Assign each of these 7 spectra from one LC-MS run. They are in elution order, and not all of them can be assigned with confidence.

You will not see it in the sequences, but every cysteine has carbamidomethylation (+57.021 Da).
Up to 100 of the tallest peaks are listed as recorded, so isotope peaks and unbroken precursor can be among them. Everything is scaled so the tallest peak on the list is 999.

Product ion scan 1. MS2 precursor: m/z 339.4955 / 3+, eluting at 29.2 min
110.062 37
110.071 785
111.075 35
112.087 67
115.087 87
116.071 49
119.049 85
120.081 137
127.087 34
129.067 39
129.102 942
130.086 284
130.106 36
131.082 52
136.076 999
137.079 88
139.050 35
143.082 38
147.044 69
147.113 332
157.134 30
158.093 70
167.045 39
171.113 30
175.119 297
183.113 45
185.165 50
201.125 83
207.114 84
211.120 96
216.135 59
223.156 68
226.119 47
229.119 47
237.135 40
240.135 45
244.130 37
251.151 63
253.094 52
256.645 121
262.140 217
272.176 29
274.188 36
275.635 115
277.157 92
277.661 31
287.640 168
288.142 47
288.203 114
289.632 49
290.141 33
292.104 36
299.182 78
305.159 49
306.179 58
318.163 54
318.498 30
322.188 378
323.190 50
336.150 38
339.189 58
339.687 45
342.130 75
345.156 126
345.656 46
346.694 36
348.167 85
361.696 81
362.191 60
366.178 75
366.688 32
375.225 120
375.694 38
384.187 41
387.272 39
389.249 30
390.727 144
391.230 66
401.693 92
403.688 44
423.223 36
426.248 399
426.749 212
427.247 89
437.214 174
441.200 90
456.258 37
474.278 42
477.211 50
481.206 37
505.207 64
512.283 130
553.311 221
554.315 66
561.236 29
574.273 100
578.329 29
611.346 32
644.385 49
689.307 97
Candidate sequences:
* M[Oxidation]EEVHIDK, confident
Identified fragments: H immonium at 110.071 | H immonium+i at 111.075 | y1-H2O at 129.102 | y1-NH3 at 130.086 | y1-H2O+i at 130.106 | y1 at 147.113 | y2-H2O at 244.130 | y4²⁺ at 256.645 | y2 at 262.140 | y5²⁺ at 306.179 | parent-CH4SO³⁺ at 318.163 | parent-CH4SO³⁺+i at 318.498 | b3-CH4SO at 342.130 | int EVH-H2O at 348.167 | y6-H2O²⁺ at 361.696 | y6-NH3²⁺ at 362.191 | int EVH at 366.178 | y3 at 375.225 | b4-CH4SO at 441.200 | y4 at 512.283 | y5 at 611.346

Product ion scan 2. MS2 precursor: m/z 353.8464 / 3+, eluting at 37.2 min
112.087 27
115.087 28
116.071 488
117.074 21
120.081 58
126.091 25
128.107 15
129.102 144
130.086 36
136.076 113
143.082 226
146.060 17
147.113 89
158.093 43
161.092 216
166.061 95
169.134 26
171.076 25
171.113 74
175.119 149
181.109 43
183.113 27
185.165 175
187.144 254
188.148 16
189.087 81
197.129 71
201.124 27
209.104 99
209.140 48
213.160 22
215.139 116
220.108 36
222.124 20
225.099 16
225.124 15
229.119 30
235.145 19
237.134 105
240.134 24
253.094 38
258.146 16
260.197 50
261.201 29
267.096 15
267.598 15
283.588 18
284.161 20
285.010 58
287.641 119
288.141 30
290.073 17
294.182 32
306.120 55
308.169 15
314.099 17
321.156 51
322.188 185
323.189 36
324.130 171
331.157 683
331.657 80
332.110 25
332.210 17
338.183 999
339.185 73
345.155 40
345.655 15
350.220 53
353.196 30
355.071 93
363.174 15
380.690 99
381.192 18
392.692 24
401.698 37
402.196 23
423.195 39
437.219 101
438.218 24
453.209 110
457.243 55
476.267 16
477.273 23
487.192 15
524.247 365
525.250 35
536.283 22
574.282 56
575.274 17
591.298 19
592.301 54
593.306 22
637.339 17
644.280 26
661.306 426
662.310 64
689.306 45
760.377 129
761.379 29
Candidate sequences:
* HAIDSM[Oxidation]KNK, probable
Identified fragments: y1-H2O at 129.102 | y1-NH3 at 130.086 | y1 at 147.113 | a2 at 181.109 | b2 at 209.104 | b3 at 322.188 | b3+i at 323.189 | b4 at 437.219 | b4+i at 438.218 | b5 at 524.247 | b5+i at 525.250 | y4 at 536.283

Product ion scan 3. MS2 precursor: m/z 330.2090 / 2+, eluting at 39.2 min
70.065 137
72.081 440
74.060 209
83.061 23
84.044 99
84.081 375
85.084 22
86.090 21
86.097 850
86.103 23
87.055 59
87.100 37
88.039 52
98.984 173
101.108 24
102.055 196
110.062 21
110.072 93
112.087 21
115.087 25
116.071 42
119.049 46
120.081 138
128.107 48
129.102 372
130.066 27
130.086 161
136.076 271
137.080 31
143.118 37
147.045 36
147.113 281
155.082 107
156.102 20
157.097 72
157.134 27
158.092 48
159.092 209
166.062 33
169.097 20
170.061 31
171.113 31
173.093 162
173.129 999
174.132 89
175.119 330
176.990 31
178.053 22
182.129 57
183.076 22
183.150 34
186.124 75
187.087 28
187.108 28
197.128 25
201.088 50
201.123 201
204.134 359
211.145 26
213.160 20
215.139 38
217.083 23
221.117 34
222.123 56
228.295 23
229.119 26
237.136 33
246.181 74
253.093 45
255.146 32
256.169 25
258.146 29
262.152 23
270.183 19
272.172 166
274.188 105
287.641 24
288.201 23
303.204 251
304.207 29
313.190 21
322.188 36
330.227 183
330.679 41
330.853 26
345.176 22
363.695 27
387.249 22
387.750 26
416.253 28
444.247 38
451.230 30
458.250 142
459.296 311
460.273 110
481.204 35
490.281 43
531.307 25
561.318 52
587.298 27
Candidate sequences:
* SLGVVGK, confident
Identified fragments: V immonium at 72.081 | K-NH3 immonium at 84.081 | K-NH3 immonium+i at 85.084 | L/I immonium at 86.097 | L/I immonium+i at 87.100 | K immonium at 101.108 | y1-H2O at 129.102 | y1-NH3 at 130.086 | int LG-CO at 143.118 | y1 at 147.113 | int GV at 157.097 | int LG at 171.113 | a2 at 173.129 | a2+i at 174.132 | y2-H2O at 186.124 | y2-NH3 at 187.108 | b2 at 201.123 | y2 at 204.134 | b3 at 258.146 | int LGV at 270.183 | y3 at 303.204 | y3+i at 304.207 | int GVVG at 313.190 | y5 at 459.296

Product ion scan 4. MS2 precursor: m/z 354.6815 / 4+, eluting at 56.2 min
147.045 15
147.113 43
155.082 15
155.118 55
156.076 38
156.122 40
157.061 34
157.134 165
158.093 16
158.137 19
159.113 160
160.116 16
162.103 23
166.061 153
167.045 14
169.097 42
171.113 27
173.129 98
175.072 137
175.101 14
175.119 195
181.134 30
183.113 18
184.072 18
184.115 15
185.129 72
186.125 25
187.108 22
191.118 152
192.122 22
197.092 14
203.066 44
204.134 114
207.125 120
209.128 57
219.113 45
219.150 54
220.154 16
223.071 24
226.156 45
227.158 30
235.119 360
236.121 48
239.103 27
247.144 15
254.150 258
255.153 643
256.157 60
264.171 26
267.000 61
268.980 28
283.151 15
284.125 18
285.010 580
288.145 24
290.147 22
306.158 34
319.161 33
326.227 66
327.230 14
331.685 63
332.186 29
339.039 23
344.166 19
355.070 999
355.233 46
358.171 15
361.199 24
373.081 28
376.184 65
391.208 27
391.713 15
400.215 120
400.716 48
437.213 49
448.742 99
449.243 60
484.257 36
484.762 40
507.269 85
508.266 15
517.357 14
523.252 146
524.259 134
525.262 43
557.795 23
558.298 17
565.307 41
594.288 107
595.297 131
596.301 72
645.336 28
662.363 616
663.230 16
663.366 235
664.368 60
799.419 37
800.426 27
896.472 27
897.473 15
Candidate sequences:
* DSVFAPHPKFDR, confident
Identified fragments: y1-NH3 at 158.093 | a2 at 175.072 | y1 at 175.119 | b2 at 203.066 | y3²⁺ at 219.113 | b3-H2O at 284.125 | y2 at 290.147 | int APH at 306.158 | y5²⁺ at 331.685 | y5²⁺+i at 332.186 | y6-H2O²⁺ at 391.208 | y6-H2O²⁺+i at 391.713 | y6²⁺ at 400.215 | y6²⁺+i at 400.716 | y3 at 437.213 | y7²⁺ at 448.742 | y7²⁺+i at 449.243 | y8²⁺ at 484.257 | y8²⁺+i at 484.762 | y9²⁺ at 557.795 | y9²⁺+i at 558.298 | y4 at 565.307 | y5-NH3 at 645.336 | y5 at 662.363 | y5+i at 663.366 | y5+2i at 664.368 | y6 at 799.419 | y6+i at 800.426 | y7 at 896.472 | y7+i at 897.473

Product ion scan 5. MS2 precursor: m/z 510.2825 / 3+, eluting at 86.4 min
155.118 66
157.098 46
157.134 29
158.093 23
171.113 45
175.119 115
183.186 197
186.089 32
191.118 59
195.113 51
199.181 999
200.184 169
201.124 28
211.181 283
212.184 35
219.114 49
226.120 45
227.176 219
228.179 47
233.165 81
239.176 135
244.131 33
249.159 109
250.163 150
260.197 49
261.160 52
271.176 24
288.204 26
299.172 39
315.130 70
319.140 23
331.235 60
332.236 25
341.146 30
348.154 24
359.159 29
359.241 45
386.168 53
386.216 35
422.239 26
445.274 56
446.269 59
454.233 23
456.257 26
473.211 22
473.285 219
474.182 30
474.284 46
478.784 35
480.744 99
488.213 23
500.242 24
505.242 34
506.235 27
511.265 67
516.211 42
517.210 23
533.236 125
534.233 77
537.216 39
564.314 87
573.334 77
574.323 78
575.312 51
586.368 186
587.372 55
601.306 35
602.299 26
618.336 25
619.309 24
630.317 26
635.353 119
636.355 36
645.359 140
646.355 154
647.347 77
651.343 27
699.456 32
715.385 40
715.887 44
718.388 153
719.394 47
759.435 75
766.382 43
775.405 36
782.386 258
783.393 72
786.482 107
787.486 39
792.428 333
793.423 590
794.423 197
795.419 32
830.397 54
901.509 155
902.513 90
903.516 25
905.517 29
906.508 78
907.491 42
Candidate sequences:
* VGIDDKDSIINALR, confident
Identified fragments: b2 at 157.098 | y1-NH3 at 158.093 | y1 at 175.119 | y2-NH3 at 271.176 | y2 at 288.204 | y3 at 359.241 | y4-NH3 at 456.257 | y4 at 473.285 | y4+i at 474.284 | b5 at 500.242 | y10-NH3²⁺ at 564.314 | y5 at 586.368 | y5+i at 587.372 | y6 at 699.456 | y13²⁺ at 715.385 | y13²⁺+i at 715.887 | y7 at 786.482 | y7+i at 787.486 | b8 at 830.397 | y8 at 901.509 | y8+i at 902.513 | y8+2i at 903.516
Looks chimeric with: LIFAENAIK, charge 2, m/z 509.80; its peaks: b2 at 227.176 | y2 at 260.197 | y3 at 331.235 | b5 at 574.323 | y6 at 645.359 | y7 at 792.428 | y8 at 905.517

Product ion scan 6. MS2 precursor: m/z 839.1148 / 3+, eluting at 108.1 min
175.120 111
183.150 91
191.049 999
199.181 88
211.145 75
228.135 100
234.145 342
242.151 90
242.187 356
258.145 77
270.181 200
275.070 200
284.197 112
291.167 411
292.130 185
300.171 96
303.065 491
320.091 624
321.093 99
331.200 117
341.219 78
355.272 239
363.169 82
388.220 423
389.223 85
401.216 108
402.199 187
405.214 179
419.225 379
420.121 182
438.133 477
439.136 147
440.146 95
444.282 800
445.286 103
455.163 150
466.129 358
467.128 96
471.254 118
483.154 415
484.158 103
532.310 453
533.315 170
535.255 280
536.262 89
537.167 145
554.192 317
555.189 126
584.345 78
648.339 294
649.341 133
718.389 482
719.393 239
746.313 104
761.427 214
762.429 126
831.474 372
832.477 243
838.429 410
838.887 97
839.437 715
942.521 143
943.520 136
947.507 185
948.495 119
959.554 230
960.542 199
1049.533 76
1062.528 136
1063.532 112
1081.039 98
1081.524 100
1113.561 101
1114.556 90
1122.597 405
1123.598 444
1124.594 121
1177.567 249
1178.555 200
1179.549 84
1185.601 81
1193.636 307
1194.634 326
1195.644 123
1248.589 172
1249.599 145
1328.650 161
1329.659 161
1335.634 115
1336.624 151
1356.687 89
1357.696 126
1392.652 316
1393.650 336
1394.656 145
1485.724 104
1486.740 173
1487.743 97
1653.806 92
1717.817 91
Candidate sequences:
* LKIPM[Oxidation]QSIFEHEFDNLIPLSK, possible
Identified fragments: y2 at 234.145 | b2 at 242.187 | y5-H2O²⁺ at 270.181 | b3 at 355.272 | y4 at 444.282 | y4+i at 445.286 | y11-NH3²⁺ at 648.339 | y18²⁺ at 1081.039

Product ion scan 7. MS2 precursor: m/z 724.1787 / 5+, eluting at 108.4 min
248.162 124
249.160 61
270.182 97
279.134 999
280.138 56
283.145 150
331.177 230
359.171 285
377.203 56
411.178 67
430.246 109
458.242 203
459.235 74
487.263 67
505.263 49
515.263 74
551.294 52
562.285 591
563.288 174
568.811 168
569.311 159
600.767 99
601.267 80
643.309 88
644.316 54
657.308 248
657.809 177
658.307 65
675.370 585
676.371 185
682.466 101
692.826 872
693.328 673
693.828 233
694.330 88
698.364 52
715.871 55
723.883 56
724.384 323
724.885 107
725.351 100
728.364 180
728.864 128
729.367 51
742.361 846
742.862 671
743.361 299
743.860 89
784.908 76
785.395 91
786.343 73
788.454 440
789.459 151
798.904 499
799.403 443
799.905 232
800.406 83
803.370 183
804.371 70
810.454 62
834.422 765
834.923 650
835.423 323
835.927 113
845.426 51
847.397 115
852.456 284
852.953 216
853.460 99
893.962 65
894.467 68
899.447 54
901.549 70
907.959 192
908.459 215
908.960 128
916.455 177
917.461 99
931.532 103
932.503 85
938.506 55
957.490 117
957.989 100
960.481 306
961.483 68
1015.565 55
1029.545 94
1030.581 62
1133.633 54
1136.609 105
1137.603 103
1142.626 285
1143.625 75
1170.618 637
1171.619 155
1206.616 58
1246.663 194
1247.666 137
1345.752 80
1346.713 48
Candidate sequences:
* CLHLEHSEHGLAVIAFVPGGFVGSSNILLGQETK, confident
Identified fragments: y2 at 248.162 | int PGGF at 359.171 | y3 at 377.203 | b3 at 411.178 | int PGGFV at 458.242 | y4 at 505.263 | int PGGFVG at 515.263 | y5 at 562.285 | y5+i at 563.288 | b10²⁺ at 600.767 | b10²⁺+i at 601.267 | b11²⁺ at 657.308 | b11²⁺+i at 657.809 | b11²⁺+2i at 658.307 | y6 at 675.370 | y6+i at 676.371 | b12²⁺ at 692.826 | b12²⁺+i at 693.328 | b12²⁺+2i at 693.828 | b12²⁺+3i at 694.330 | b13²⁺ at 742.361 | b13²⁺+i at 742.862 | b13²⁺+2i at 743.361 | b13²⁺+3i at 743.860 | y7 at 788.454 | y7+i at 789.459 | b14²⁺ at 798.904 | b14²⁺+i at 799.403 | b14²⁺+2i at 799.905 | b14²⁺+3i at 800.406 | b15²⁺ at 834.422 | b15²⁺+i at 834.923 | b15²⁺+2i at 835.423 | b15²⁺+3i at 835.927 | y17²⁺ at 852.456 | y17²⁺+i at 852.953 | y17²⁺+2i at 853.460 | b16²⁺ at 907.959 | b16²⁺+i at 908.459 | b16²⁺+2i at 908.960 | b17²⁺ at 957.490 | b17²⁺+i at 957.989 | y12 at 1246.663 | y12+i at 1247.666

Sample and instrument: The sample was prepared from Bombyx mori. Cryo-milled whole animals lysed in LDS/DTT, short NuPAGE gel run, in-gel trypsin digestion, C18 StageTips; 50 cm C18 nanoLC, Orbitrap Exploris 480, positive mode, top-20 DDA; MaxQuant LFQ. The sample: material: whole animal; time: egg, freshly laid (white); stage: egg. The proteins had been digested by trypsin. For these measurements the instrument was Orbitrap Exploris 480 and fragmentation was done by HCD.